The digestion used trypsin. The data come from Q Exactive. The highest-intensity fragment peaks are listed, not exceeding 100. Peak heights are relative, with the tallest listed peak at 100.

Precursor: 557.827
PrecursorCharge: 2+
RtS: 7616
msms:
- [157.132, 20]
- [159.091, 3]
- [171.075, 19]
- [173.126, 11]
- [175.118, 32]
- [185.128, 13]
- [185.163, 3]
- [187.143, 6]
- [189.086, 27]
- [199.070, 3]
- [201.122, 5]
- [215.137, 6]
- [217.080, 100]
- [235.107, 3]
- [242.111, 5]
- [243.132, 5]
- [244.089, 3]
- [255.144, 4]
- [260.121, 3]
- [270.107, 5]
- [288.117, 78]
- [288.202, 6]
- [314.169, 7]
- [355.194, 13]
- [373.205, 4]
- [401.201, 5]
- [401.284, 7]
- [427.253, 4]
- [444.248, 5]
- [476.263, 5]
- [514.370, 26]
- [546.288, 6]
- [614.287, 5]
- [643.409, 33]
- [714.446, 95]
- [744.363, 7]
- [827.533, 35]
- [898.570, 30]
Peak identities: none
Leading candidate: no confident match